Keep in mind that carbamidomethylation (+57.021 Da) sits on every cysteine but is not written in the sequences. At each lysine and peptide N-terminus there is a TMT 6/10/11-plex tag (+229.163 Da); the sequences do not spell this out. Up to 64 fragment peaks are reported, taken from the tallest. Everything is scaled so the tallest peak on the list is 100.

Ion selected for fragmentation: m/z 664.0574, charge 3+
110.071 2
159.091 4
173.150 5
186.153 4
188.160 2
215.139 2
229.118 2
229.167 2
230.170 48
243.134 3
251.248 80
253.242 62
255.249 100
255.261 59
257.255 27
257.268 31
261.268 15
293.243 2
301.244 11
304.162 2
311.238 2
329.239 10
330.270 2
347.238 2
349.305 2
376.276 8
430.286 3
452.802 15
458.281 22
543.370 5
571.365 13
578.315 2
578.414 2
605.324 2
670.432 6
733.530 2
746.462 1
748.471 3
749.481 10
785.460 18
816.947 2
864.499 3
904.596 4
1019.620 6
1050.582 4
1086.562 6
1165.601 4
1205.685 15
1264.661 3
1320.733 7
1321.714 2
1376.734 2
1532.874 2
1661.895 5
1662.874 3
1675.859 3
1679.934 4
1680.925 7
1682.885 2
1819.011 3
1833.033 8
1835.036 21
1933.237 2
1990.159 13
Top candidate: VELVDWDGNKK
Chance of being right: 99%
PTMs: only the fixed ones
Molecular formula: C82[13C]12H151N18[15N]3O25
Cleavages seen: 9 of 10
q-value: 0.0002
Protein match: Fibrinogen gamma chain (A0A3Q2FUE5)
Measured neutral mass: 1989.150 Da
Annotation: [(376.276, "y1"), (733.530, "y2"), (904.596, "y4"), (452.802, "y4++"), (1019.620, "y5"), (1205.685, "y6"), (1320.733, "y7"), (1532.874, "y9"), (1661.895, "y10"), (329.239, "b1"), (458.281, "b2"), (571.365, "b3"), (670.432, "b4"), (785.460, "b5"), (1086.562, "b7"), (301.244, "a1"), (430.286, "a2"), (543.370, "a3"), (1990.159, "parent"), (159.091, "imm(W)"), (230.170, "cleaved tag")]

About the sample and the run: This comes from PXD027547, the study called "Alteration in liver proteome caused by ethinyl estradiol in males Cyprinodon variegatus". The sample was prepared from Cyprinodon variegatus. Sample conditions: run type: fraction series; material: liver; sex: male; TMT mix: 5 ethinyl estradiol 100 ng/L pools and 5 solvent control (DMSO) pools; time: 7 days exposure. Protein cleavage by trypsin. Instrument | LTQ Orbitrap Elite.